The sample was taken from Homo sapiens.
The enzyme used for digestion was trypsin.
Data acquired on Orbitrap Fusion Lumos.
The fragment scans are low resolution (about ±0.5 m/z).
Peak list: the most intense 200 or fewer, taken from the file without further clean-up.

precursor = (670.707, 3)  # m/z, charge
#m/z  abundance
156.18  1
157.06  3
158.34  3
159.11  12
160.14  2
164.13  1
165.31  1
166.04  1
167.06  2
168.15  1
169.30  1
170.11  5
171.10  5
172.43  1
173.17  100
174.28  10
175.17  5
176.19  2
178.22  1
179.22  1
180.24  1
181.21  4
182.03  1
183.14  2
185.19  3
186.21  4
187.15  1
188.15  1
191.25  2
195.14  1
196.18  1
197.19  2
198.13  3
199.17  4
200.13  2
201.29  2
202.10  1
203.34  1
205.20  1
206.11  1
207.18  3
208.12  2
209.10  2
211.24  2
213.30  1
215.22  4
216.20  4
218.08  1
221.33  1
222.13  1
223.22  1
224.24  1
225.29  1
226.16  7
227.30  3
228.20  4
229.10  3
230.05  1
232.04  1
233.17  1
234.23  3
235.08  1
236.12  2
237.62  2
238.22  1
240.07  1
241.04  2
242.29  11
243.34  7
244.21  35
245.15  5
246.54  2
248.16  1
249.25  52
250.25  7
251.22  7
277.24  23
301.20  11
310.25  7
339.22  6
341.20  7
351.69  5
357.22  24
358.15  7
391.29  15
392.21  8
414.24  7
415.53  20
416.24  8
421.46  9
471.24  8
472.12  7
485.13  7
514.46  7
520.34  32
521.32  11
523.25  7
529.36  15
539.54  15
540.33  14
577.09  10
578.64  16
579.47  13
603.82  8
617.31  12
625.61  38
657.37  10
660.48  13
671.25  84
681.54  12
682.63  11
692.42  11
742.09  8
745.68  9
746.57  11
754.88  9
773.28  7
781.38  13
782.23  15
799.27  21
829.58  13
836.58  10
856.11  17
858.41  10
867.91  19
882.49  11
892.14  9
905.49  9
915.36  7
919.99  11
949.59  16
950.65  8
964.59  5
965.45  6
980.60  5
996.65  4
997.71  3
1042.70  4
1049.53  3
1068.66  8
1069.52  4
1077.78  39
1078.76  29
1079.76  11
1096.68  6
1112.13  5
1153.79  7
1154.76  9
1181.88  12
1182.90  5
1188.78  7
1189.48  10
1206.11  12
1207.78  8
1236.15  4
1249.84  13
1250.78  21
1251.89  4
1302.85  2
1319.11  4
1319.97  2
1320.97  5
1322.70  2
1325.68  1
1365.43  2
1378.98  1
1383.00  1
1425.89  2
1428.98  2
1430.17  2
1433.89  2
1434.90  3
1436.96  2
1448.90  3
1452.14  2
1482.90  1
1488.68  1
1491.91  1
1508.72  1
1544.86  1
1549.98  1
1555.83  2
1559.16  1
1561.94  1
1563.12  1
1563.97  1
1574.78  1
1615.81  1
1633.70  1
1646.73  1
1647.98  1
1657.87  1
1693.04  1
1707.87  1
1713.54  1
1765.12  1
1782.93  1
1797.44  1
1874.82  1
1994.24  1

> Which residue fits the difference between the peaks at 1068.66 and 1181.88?
The two peaks differ by 113.22; this matches leucine or isoleucine (L/I), residue mass 113.08.

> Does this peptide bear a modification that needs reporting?
None to report.

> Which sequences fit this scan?
YLNEIKPPIIHYDLKPG, confident, 99%

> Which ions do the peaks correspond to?
y2 = 173.17, a2 = 249.25, b2 = 277.24, y3 = 301.20, b3 = 391.29, y4 = 414.24, y7^2 = 415.53, b4 = 520.34, b4 iso1 = 521.32, y5 = 529.36, y10^2 = 577.09, y11^2 = 625.61, y6 = 692.42, b13^2 = 799.27, y7 = 829.58, b7 or y15-H2O^2 = 858.41, y15^2 = 867.91, b15^2 = 919.99, b9 = 1068.66, b9 iso1 = 1069.52, b10 = 1181.88, b10 iso1 = 1182.90, y11 = 1249.84

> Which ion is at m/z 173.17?
Peak m/z 173.17 -> y2: the last 2 residues (PG), charge 1+.

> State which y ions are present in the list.
y2, y3, y4, y5, y6, y7, y10, y11 and y15.